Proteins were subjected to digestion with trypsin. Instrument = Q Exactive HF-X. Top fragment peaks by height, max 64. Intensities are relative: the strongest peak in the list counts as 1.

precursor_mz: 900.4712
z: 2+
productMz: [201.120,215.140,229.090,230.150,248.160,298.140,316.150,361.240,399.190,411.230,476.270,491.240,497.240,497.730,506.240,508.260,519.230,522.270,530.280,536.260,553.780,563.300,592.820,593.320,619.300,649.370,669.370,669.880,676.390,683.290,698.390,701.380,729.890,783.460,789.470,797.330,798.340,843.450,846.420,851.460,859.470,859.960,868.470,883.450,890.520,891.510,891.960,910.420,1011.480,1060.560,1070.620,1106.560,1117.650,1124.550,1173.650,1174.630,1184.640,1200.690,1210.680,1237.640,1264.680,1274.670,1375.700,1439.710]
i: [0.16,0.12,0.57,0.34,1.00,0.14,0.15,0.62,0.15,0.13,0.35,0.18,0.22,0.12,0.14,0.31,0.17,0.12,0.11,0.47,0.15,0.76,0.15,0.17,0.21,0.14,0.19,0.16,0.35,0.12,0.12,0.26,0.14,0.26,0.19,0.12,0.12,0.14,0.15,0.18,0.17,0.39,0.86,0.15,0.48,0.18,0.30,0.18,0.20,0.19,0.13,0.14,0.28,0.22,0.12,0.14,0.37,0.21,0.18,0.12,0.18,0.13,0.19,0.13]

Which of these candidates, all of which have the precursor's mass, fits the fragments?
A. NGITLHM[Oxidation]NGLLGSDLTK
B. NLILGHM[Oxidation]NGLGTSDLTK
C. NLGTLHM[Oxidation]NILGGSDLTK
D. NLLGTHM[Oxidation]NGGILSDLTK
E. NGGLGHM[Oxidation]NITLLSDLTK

NGGLGHM[Oxidation]NITLLSDLTK (E). Matched b and y ions per candidate: 7 for A, 7 for B, 7 for C, 12 for D and 22 for E.

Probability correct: 99%
Annotated peaks:
215.140  internal-IT
229.090  b3
230.150  y2-H2O
248.160  y2
298.140  internal-LSD-H2O
316.150  internal-LSD
361.240  y3
476.270  y4
497.240  b10-H2O^2
497.730  b10-NH3^2
506.240  b10^2
508.260  a6
519.230  b6-NH3
536.260  b6
553.780  b11-H2O^2
563.300  y5
676.390  y6
683.290  b7
701.380  y12^2
729.890  y13^2
789.470  y7
797.330  b8
798.340  b8 M+1
843.450  y16^2
846.420  b9-CH4SO
868.470  parent-CH4SO^2
890.520  y8
891.960  parent-NH3^2
910.420  b9
1011.480  b10
1060.560  b11-CH4SO
1106.560  b11-H2O
1117.650  y10
1124.550  b11
1200.690  y11-CH4SO
1237.640  b12
1264.680  y11
1375.700  b14-CH4SO
1439.710  b14